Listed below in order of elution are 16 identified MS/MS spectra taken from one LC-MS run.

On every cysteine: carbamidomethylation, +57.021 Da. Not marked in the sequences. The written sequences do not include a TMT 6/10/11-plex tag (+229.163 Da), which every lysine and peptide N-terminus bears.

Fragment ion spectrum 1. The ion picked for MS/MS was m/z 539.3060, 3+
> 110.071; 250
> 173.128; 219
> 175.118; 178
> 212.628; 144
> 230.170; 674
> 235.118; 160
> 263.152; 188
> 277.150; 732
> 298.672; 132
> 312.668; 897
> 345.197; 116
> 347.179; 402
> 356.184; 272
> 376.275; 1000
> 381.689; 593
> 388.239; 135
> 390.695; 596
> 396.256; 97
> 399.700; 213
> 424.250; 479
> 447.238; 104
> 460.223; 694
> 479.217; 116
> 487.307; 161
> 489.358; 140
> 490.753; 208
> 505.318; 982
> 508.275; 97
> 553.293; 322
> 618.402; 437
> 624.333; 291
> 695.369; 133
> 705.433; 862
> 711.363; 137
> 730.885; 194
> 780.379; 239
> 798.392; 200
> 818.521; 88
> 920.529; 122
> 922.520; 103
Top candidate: GHEASSLSLEK
Confidence in the match: firm, 99%
Modified residues: only the fixed ones
Mass error: -1.3 ppm
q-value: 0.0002
Protein: MAX gene-associated protein (Mga, A2AWL7)
Residues whose order the peaks leave open: G1-H2
Peak annotations: 376.28 (y_1), 505.32 (y_2), 618.40 (y_3), 705.43 (y_4), 818.52 (y_5), 424.25 (b_2), 212.63 (b_2^2), 553.29 (b_3), 277.15 (b_3^2), 624.33 (b_4), 312.67 (b_4^2), 711.36 (b_5), 356.18 (b_5^2), 798.39 (b_6), 399.70 (b_6^2), 487.31 (y_2-H2O), 347.18 (b_5-H2O^2), 780.38 (b_6-H2O), 390.70 (b_6-H2O^2), 447.24 (b_7-H2O^2), 490.75 (b_8-H2O^2), 396.26 (a_2), 110.07 (imm(H)), 230.17 (intact tag)

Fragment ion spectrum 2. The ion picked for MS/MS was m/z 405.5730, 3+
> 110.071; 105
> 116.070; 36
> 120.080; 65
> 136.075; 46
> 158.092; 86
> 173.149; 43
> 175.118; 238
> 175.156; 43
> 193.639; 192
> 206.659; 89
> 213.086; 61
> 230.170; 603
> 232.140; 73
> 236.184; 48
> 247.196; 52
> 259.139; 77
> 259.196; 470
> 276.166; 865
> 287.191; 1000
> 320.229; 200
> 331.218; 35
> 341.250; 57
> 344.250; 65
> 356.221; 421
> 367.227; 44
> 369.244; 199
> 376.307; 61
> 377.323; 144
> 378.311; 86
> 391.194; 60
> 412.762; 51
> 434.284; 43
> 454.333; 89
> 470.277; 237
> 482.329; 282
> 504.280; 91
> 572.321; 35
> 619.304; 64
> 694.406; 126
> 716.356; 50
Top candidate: RLPDLDTR
Confidence in the match: firm, 99%
Modified residues: only the fixed ones
Mass error: -0.8 ppm
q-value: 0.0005
Protein: Polypeptide N-acetylgalactosaminyltransferase 4 (Galnt4, O08832)
Residues whose order the peaks leave open: none
Peak annotations: 175.12 (y_1), 276.17 (y_2), 391.19 (y_3), 504.28 (y_4), 619.30 (y_5), 716.36 (y_6), 193.64 (b_1^2), 356.22 (b_4^2), 412.76 (b_5^2), 470.28 (b_6^2), 158.09 (y_1-NH3), 259.14 (y_2-NH3), 482.33 (b_2-NH3), 694.41 (b_4-NH3), 213.09 (internal PD), 230.17 (intact tag)

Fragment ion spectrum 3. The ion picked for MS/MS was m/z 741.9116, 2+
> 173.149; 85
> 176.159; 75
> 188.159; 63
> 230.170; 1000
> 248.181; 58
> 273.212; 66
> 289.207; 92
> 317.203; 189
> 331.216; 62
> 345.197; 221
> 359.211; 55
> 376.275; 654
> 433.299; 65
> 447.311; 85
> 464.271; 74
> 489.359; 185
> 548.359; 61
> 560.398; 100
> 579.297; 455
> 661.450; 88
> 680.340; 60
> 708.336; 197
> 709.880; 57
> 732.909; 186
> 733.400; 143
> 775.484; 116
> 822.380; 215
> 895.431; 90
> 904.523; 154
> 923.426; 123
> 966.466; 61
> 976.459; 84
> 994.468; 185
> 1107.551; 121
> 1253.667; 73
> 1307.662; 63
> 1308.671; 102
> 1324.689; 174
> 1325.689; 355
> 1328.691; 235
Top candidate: SFDENTAIK
Confidence in the match: firm, 99%
Modified residues: only the fixed ones
Mass error: -3.0 ppm
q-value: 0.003
Protein: Nik-related protein kinase (Nrk, Q9R0G8)
Residues whose order the peaks leave open: none
Peak annotations: 376.28 (y_1), 489.36 (y_2), 560.40 (y_3), 661.45 (y_4), 775.48 (y_5), 904.52 (y_6), 317.20 (b_1), 464.27 (b_2), 579.30 (b_3), 708.34 (b_4), 822.38 (b_5), 923.43 (b_6), 994.47 (b_7), 1107.55 (b_8), 976.46 (b_7-H2O), 289.21 (a_1), 680.34 (a_4), 895.43 (a_6), 966.47 (a_7), 732.91 (precursor-H2O^2), 733.40 (precursor-NH3^2), 230.17 (intact tag)

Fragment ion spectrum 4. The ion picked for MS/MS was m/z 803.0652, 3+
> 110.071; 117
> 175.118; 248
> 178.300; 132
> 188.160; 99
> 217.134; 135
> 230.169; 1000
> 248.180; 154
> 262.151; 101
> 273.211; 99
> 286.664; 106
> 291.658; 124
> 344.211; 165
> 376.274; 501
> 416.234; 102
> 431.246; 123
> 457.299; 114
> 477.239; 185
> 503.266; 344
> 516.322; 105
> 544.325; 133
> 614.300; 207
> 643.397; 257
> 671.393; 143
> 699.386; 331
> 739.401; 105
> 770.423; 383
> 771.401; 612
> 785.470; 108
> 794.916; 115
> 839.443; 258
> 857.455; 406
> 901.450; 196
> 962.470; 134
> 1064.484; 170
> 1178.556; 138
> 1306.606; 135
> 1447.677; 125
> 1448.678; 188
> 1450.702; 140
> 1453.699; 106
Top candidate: GESPVASPFQNYSSIHSQSR
Confidence in the match: firm, 99%
Modified residues: only the fixed ones
Mass error: -1.2 ppm
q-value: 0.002
Protein: Anaphase-promoting complex subunit 1 (Anapc1, P53995)
Residues whose order the peaks leave open: G1-E2, P4-V5, P8-F9, N11-Y12, S13-I15, S17-Q18
Peak annotations: 175.12 (y_1), 262.15 (y_2), 477.24 (y_4), 614.30 (y_5), 901.45 (y_8), 1178.56 (y_10), 1306.61 (y_11), 416.23 (b_2), 503.27 (b_3), 699.39 (b_5), 770.42 (b_6), 857.46 (b_7), 839.44 (b_7-H2O), 671.39 (a_5), 110.07 (imm(H)), 230.17 (intact tag)

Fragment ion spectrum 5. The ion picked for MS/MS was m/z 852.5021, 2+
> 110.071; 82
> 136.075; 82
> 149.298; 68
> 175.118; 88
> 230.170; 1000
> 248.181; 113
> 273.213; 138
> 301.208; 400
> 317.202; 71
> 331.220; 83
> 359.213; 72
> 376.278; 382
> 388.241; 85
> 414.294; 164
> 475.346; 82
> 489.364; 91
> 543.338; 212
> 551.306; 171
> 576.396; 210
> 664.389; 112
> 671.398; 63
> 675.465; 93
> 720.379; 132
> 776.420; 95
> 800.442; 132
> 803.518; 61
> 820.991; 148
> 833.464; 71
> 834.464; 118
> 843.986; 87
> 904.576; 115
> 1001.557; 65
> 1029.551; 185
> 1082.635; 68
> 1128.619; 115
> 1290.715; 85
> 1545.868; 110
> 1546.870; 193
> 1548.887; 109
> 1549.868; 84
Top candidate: AIEQETQVSLK
Confidence in the match: firm, 99%
Modified residues: only the fixed ones
Mass error: +1.5 ppm
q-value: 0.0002
Protein: PMS1 homolog 1, mismatch repair system component (Pms1, Q8K119)
Residues whose order the peaks leave open: none
Peak annotations: 376.28 (y_1), 489.36 (y_2), 576.40 (y_3), 675.47 (y_4), 803.52 (y_5), 904.58 (y_6), 1290.72 (y_9), 301.21 (b_1), 414.29 (b_2), 543.34 (b_3), 671.40 (b_4), 800.44 (b_5), 1029.55 (b_7), 1128.62 (b_8), 273.21 (a_1), 1001.56 (a_7), 843.99 (precursor-NH3^2), 230.17 (intact tag)

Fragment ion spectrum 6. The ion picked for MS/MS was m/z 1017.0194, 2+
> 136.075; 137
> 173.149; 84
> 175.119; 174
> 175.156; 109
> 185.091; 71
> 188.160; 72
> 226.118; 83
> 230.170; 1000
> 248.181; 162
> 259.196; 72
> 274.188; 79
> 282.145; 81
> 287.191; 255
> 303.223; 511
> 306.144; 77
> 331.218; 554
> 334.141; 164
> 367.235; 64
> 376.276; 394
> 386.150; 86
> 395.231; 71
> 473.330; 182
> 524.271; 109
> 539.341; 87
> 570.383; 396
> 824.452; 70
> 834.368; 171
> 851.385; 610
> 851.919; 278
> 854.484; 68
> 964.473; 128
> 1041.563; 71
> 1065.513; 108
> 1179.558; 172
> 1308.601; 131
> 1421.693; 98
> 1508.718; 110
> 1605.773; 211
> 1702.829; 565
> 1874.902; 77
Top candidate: TPPSLENTLPQCYQR
Confidence in the match: firm, 99%
Modified residues: only the fixed ones
Mass error: -0.4 ppm
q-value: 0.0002
Protein: Zinc transporter 7 (Slc30a7, Q9JKN1)
Residues whose order the peaks leave open: P10-Q14
Peak annotations: 175.12 (y_1), 851.39 (y_6), 964.47 (y_7), 1065.51 (y_8), 1179.56 (y_9), 1308.60 (y_10), 1421.69 (y_11), 1508.72 (y_12), 1605.77 (y_13), 1702.83 (y_14), 851.92 (y_14^2), 331.22 (b_1), 854.48 (b_6), 834.37 (y_6-NH3), 303.22 (a_1), 185.09 (internal PS), 226.12 (internal PQ), 282.15 (internal PPS), 386.15 (internal PQC), 395.23 (internal PPSL), 524.27 (internal PPSLE), 136.08 (imm(Y)), 230.17 (intact tag)

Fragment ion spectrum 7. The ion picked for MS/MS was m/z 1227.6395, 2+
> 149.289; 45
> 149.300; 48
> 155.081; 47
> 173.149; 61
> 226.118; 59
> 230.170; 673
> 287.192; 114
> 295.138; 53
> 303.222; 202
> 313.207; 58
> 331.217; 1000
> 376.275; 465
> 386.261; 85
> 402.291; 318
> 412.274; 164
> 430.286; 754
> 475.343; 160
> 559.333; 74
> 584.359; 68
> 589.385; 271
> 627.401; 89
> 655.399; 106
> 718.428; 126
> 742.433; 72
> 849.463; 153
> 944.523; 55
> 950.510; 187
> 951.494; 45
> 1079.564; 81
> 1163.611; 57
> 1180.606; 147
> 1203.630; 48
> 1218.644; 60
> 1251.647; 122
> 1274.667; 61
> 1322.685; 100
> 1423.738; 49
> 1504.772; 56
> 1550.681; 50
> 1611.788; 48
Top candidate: TVPGASTTSTAATETMENVK
Confidence in the match: firm, 99%
Modified residues: only the fixed ones
Mass error: -3.3 ppm
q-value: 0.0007
Protein: TATA-box binding protein associated factor 4 (Taf4, E9QAP7)
Residues whose order the peaks leave open: P3-G4
Peak annotations: 376.28 (y_1), 475.34 (y_2), 589.39 (y_3), 718.43 (y_4), 849.46 (y_5), 950.51 (y_6), 1079.56 (y_7), 1180.61 (y_8), 1251.65 (y_9), 1322.69 (y_10), 1423.74 (y_11), 1611.79 (y_13), 331.22 (b_1), 430.29 (b_2), 584.36 (b_4), 655.40 (b_5), 742.43 (b_6), 944.52 (b_8), 1203.63 (b_11), 1274.67 (b_12), 1504.77 (b_14), 412.27 (b_2-H2O), 303.22 (a_1), 402.29 (a_2), 627.40 (a_5), 1218.64 (precursor-H2O^2), 155.08 (internal PG), 226.12 (internal PGA), 230.17 (intact tag)

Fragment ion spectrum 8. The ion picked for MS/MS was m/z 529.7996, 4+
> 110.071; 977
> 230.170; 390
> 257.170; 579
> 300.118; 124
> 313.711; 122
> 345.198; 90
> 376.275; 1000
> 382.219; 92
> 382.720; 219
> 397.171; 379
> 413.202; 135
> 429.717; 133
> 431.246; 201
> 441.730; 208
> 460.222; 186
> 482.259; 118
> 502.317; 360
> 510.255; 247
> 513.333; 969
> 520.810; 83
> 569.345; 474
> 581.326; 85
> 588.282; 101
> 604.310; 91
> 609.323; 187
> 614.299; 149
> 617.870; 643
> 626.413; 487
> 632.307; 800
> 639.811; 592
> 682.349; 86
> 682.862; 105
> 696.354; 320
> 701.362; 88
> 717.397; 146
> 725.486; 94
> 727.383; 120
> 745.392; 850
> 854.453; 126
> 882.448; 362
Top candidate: DDATIHPPSDLVLHK
Confidence in the match: firm, 99%
Modified residues: only the fixed ones
Mass error: -1.7 ppm
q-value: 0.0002
Protein: Protein unc-13 homolog B (Unc13b, Q9Z1N9)
Residues whose order the peaks leave open: A3-T4, P8-D10
Peak annotations: 376.28 (y_1), 513.33 (y_2), 257.17 (y_2^2), 626.41 (y_3), 313.71 (y_3^2), 725.49 (y_4), 569.35 (y_8^2), 617.87 (y_9^2), 345.20 (b_1), 460.22 (b_2), 632.31 (b_4), 745.39 (b_5), 882.45 (b_6), 441.73 (b_6^2), 639.81 (b_10^2), 696.35 (b_11^2), 614.30 (b_4-H2O), 727.38 (b_5-H2O), 604.31 (a_4), 717.40 (a_5), 854.45 (a_6), 300.12 (internal PSD), 397.17 (internal PPSD), 413.20 (internal PSDL), 510.26 (internal PPSDL), 609.32 (internal PPSDLV), 110.07 (imm(H)), 230.17 (intact tag)

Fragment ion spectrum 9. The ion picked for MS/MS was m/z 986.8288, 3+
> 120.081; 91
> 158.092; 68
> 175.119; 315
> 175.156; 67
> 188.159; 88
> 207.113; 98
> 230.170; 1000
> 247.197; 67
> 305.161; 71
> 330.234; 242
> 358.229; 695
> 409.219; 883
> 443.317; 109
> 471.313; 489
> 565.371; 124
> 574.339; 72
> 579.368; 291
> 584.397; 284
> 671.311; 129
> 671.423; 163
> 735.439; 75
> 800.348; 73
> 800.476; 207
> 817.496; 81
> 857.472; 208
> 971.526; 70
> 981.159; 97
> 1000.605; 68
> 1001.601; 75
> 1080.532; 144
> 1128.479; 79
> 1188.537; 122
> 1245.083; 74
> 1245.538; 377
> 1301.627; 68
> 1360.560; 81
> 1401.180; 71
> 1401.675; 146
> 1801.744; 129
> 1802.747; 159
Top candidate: QLISEKPSQEDGSTAEEFDSFR
Confidence in the match: firm, 99%
Modified residues: only the fixed ones
Mass error: -0.5 ppm
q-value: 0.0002
Protein: Guided entry of tail-anchored proteins factor CAMLG (Camlg, P49070)
Residues whose order the peaks leave open: P7-Q9, G12-E17, F18-D19, S20-F21
Peak annotations: 175.12 (y_1), 409.22 (y_3), 671.31 (y_5), 1245.54 (y_11), 1360.56 (y_12), 1801.74 (y_16), 358.23 (b_1), 471.31 (b_2), 584.40 (b_3), 671.42 (b_4), 800.48 (b_5), 579.37 (b_6^2), 735.44 (b_9^2), 857.47 (b_11^2), 158.09 (y_1-NH3), 305.16 (y_2-NH3), 330.23 (a_1), 443.32 (a_2), 981.16 (precursor-NH3^3), 574.34 (internal SEK), 120.08 (imm(F)), 230.17 (intact tag), 1802.75 (y_16+i)

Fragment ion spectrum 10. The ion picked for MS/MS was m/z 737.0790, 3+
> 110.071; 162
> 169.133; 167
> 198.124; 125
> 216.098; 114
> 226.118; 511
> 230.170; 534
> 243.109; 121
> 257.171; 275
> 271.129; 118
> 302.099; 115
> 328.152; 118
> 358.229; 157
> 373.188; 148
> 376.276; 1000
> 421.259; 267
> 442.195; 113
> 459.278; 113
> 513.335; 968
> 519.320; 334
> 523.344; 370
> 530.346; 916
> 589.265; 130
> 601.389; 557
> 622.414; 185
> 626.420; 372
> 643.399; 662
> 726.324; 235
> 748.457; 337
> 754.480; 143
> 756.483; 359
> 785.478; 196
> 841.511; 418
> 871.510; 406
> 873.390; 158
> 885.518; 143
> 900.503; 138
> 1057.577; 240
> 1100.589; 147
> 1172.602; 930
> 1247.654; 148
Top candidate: QTALLDADDPVSQLHK
Confidence in the match: firm, 99%
Modified residues: only the fixed ones
Mass error: -0.2 ppm
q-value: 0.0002
Residues whose order the peaks leave open: A3-L4, A7-D8, P10-V11
Peak annotations: 376.28 (y_1), 513.34 (y_2), 257.17 (y_2^2), 626.42 (y_3), 754.48 (y_4), 841.51 (y_5), 421.26 (y_5^2), 519.32 (y_7^2), 358.23 (b_1), 459.28 (b_2), 643.40 (b_4), 756.48 (b_5), 871.51 (b_6), 1057.58 (b_8), 1172.60 (b_9), 216.10 (internal SQ), 302.10 (internal DAD), 110.07 (imm(H)), 230.17 (intact tag)

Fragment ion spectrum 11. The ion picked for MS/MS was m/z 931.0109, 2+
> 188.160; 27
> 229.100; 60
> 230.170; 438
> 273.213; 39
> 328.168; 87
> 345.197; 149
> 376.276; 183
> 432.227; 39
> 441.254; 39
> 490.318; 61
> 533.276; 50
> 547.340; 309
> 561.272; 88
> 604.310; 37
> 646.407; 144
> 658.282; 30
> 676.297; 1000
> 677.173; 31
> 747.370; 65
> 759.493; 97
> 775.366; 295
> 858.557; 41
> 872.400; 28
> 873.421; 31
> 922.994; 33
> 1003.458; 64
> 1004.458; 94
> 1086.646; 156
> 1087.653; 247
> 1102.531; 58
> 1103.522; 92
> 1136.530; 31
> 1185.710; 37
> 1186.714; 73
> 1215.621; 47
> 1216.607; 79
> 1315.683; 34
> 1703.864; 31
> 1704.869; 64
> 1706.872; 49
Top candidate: DSEDVPMVLVGNK
Confidence in the match: firm, 99%
Modified residues: only the fixed ones
Mass error: +0.2 ppm
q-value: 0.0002
Residues whose order the peaks leave open: P6-M7
Peak annotations: 376.28 (y_1), 490.32 (y_2), 547.34 (y_3), 646.41 (y_4), 759.49 (y_5), 858.56 (y_6), 1086.65 (y_8), 1185.71 (y_9), 345.20 (b_1), 432.23 (b_2), 561.27 (b_3), 676.30 (b_4), 775.37 (b_5), 1003.46 (b_7), 1102.53 (b_8), 1215.62 (b_9), 658.28 (b_4-H2O), 533.28 (a_3), 747.37 (a_5), 229.10 (internal PM), 328.17 (internal VPM), 441.25 (internal PMVL), 230.17 (intact tag)

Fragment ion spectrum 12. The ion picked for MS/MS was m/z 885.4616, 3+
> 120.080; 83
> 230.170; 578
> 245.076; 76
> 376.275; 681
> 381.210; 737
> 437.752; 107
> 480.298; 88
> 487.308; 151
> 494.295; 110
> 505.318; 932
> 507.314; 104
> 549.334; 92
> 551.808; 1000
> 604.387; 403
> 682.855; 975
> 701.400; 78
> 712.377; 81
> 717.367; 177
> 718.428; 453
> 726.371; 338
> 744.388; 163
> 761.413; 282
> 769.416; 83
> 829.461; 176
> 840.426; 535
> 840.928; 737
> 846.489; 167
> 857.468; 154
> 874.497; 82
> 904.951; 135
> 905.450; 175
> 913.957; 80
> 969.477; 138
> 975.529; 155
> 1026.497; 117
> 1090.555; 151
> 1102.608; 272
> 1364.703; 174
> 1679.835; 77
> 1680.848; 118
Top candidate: YRPDLIDFDSLDEQNVEK
Confidence in the match: firm, 99%
Modified residues: only the fixed ones
Mass error: -0.4 ppm
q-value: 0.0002
Residues whose order the peaks leave open: Y1-R2, P3-D4, F8-D9
Peak annotations: 376.28 (y_1), 505.32 (y_2), 604.39 (y_3), 718.43 (y_4), 846.49 (y_5), 975.53 (y_6), 1090.56 (y_7), 549.33 (b_2), 761.41 (b_4), 381.21 (b_4^2), 874.50 (b_5), 437.75 (b_5^2), 494.30 (b_6^2), 1102.61 (b_7), 551.81 (b_7^2), 1364.70 (b_9), 682.86 (b_9^2), 726.37 (b_10^2), 1679.84 (b_12), 840.43 (b_12^2), 904.95 (b_13^2), 487.31 (y_2-H2O), 701.40 (y_4-NH3), 829.46 (y_5-NH3), 744.39 (b_4-NH3), 857.47 (b_5-NH3), 717.37 (b_10-H2O^2), 245.08 (internal DE), 120.08 (imm(F)), 230.17 (intact tag), 840.93 (b_12^2+i), 905.45 (b_13^2+i), 1680.85 (b_12+i)

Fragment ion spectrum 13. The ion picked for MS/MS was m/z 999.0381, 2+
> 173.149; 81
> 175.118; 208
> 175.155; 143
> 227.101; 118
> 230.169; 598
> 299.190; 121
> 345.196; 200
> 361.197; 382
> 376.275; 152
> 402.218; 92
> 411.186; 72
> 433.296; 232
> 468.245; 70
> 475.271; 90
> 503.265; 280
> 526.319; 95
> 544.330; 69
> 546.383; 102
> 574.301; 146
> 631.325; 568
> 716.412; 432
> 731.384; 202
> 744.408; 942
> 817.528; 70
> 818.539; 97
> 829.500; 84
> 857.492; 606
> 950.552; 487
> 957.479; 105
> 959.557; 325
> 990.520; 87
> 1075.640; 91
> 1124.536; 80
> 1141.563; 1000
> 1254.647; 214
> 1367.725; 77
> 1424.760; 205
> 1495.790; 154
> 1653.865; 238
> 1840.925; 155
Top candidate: NGTAGLIPSPELQEWR
Confidence in the match: firm, 99%
Modified residues: only the fixed ones
Mass error: +1.8 ppm
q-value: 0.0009
Residues whose order the peaks leave open: G2-T3, P8-S9, P10-E11, L12-E14
Peak annotations: 175.12 (y_1), 361.20 (y_2), 731.38 (y_5), 957.48 (y_7), 1141.56 (y_9), 1254.65 (y_10), 1367.73 (y_11), 1424.76 (y_12), 1495.79 (y_13), 1653.87 (y_15), 1124.54 (y_9-NH3), 990.52 (precursor-NH3^2), 411.19 (internal PSPE), 468.25 (internal PELQ), 230.17 (intact tag)

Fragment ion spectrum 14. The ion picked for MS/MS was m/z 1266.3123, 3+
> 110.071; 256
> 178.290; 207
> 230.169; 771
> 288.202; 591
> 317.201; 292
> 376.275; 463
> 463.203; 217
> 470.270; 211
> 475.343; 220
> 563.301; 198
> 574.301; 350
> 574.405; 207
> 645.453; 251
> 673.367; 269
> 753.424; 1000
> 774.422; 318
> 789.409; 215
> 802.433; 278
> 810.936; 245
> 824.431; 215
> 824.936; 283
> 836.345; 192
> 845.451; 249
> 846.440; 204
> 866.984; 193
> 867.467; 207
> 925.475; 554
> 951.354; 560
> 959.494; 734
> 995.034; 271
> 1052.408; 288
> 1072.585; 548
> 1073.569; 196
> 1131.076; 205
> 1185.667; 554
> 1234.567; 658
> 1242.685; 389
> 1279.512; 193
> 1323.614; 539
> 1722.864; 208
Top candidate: SQEVTAGGILGPGNHLLDSPSLTPGEDGDSPVPTPR
Confidence in the match: good, 90%
Modified residues: only the fixed ones
Mass error: +0.9 ppm
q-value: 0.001
Protein: Chromodomain-helicase-DNA-binding protein 8 (Chd8, Q09XV5)
Residues whose order the peaks leave open: Q2-E3, P12-H15, L16-D18, S19-T23, P24-D27, G28-D29, S30-V32, P33-R36
Peak annotations: 470.27 (y_4), 753.42 (y_7), 925.48 (y_9), 1323.61 (y_13), 317.20 (b_1), 574.30 (b_3), 673.37 (b_4), 774.42 (b_5), 845.45 (b_6), 959.49 (b_8), 1072.59 (b_9), 1185.67 (b_10), 1242.69 (b_11), 824.43 (b_15^2), 995.03 (b_18^2), 110.07 (imm(H)), 230.17 (intact tag), 824.94 (b_15^2+i)

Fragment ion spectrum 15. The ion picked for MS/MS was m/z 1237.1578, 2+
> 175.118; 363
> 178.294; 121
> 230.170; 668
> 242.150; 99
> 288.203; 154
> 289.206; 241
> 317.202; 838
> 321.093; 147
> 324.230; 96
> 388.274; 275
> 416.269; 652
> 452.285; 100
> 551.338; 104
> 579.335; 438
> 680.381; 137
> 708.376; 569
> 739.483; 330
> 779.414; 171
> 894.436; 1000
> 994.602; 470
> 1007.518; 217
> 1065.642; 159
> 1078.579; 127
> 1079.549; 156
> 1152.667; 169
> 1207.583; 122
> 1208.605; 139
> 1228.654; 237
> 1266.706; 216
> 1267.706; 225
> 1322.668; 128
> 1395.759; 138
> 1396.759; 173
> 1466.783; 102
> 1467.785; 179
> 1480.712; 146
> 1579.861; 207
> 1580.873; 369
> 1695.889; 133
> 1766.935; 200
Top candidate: SVYEADLAENSAPGTPILQLR
Confidence in the match: firm, 99%
Modified residues: only the fixed ones
Mass error: -2.1 ppm
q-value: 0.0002
Residues whose order the peaks leave open: P13-T15, P16-Q19
Peak annotations: 175.12 (y_1), 288.20 (y_2), 739.48 (y_6), 994.60 (y_9), 1065.64 (y_10), 1152.67 (y_11), 1266.71 (y_12), 1395.76 (y_13), 1466.78 (y_14), 1579.86 (y_15), 317.20 (b_1), 416.27 (b_2), 579.34 (b_3), 708.38 (b_4), 779.41 (b_5), 894.44 (b_6), 1007.52 (b_7), 1078.58 (b_8), 1207.58 (b_9), 289.21 (a_1), 388.27 (a_2), 551.34 (a_3), 680.38 (a_4), 1228.65 (precursor-NH3^2), 242.15 (internal LQ), 324.23 (internal PIL), 452.29 (internal PILQ), 230.17 (intact tag), 1267.71 (y_12+i), 1396.76 (y_13+i), 1467.79 (y_14+i), 1580.87 (y_15+i)

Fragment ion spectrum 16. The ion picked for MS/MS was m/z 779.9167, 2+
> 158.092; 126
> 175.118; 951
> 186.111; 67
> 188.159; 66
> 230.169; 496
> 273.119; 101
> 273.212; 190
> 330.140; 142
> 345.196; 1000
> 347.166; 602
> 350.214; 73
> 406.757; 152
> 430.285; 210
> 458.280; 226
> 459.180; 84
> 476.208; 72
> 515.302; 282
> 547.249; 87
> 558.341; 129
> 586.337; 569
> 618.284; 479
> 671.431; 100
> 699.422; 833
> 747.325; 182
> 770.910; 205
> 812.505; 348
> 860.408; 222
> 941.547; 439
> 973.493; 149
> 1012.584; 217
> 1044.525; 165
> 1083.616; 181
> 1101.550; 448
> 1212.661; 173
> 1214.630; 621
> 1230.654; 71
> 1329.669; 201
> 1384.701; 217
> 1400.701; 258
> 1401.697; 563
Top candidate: DLGALIEAAEGDR
Confidence in the match: firm, 99%
Modified residues: only the fixed ones
Mass error: -0.8 ppm
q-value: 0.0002
Protein: TELO2-interacting protein 2 (Tti2, Q8BGV4)
Residues whose order the peaks leave open: G11-D12
Peak annotations: 175.12 (y_1), 347.17 (y_3), 476.21 (y_4), 547.25 (y_5), 618.28 (y_6), 747.33 (y_7), 860.41 (y_8), 973.49 (y_9), 1044.53 (y_10), 1101.55 (y_11), 1214.63 (y_12), 345.20 (b_1), 458.28 (b_2), 515.30 (b_3), 586.34 (b_4), 699.42 (b_5), 812.51 (b_6), 941.55 (b_7), 1012.58 (b_8), 1083.62 (b_9), 1212.66 (b_10), 1384.70 (b_12), 158.09 (y_1-NH3), 273.12 (y_2-NH3), 330.14 (y_3-NH3), 459.18 (y_4-NH3), 430.29 (a_2), 558.34 (a_4), 671.43 (a_5), 770.91 (precursor-H2O^2), 230.17 (intact tag)

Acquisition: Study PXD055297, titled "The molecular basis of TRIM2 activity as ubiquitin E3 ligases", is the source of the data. The study's record names Homo sapiens and Mus musculus. The sample was digested using trypsin. Precursors were fragmented using HCD.